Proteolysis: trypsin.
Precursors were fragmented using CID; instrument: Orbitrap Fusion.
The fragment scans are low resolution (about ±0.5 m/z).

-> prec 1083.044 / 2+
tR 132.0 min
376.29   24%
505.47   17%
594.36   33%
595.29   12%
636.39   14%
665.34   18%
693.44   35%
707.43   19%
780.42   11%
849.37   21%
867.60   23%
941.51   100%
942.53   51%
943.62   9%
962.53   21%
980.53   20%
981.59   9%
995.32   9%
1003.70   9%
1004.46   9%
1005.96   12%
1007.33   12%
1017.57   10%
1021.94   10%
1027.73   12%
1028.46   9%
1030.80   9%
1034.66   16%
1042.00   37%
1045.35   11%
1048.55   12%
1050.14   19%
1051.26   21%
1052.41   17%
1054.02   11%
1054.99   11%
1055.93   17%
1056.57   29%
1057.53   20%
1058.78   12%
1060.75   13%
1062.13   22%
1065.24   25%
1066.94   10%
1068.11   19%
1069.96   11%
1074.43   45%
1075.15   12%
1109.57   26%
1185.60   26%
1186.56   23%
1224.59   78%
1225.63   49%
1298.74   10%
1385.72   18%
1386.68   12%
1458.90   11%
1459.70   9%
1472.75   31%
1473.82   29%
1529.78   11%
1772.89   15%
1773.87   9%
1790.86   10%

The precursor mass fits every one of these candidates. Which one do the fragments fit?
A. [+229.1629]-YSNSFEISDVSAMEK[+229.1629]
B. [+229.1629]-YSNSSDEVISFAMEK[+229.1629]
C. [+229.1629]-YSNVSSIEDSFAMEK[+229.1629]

Candidate C, [+229.1629]-YSNVSSIEDSFAMEK[+229.1629]. Matching b and y ions: 8 for A, 11 for B and 20 for C.

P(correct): 99%
Peak labels: 376.29 (y1); 505.47 (y2); 594.36 (b3); 595.29 (b3 isotope); 636.39 (y3); 665.34 (a4); 693.44 (b4); 707.43 (y4); 780.42 (b5); 849.37 (b6-H2O); 867.60 (b6); 941.51 (y6); 942.53 (y6 isotope); 962.53 (b7-H2O); 980.53 (b7); 981.59 (b7 isotope); 1056.57 (y7); 1057.53 (y7 isotope); 1074.43 (prec-H2O++); 1109.57 (b8); 1185.60 (y8); 1186.56 (y8 isotope); 1224.59 (b9); 1225.63 (b9 isotope); 1298.74 (y9); 1385.72 (y10); 1386.68 (y10 isotope); 1472.75 (y11); 1473.82 (y11 isotope); 1529.78 (b12); 1772.89 (y14); 1773.87 (y14 isotope)